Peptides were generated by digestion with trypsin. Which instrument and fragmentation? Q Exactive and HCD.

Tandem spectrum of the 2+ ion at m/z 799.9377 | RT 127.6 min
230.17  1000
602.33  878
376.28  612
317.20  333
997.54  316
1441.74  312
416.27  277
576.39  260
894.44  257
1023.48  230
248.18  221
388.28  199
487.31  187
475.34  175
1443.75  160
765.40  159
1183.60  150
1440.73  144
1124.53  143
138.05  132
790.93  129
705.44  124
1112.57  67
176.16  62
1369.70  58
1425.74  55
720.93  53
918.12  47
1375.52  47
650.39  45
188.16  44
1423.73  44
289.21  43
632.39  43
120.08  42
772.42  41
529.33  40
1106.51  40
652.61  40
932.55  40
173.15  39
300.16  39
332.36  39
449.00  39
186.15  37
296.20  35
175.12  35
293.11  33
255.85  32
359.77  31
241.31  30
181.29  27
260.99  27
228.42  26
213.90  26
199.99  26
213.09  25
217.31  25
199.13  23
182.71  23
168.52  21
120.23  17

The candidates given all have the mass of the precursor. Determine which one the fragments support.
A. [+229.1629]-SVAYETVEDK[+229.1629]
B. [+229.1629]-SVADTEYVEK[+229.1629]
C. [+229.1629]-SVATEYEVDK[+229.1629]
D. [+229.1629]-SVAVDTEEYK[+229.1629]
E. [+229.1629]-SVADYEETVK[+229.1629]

E, namely [+229.1629]-SVADYEETVK[+229.1629]. Matched b and y fragment ions: 6 for A, 8 for B, 6 for C, 6 for D and 15 for E.

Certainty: almost certain, 99%
Peak identities: 230.17 = cleaved tag; 289.21 = a1; 293.11 = int YE; 317.20 = b1; 376.28 = y1; 388.28 = a2; 416.27 = b2; 475.34 = y2; 487.31 = b3; 576.39 = y3; 602.33 = b4; 705.44 = y4; 765.40 = b5; 790.93 = parent-H2O++; 894.44 = b6; 997.54 = y6; 1023.48 = b7; 1106.51 = b8-H2O; 1112.57 = y7; 1124.53 = b8; 1183.60 = y8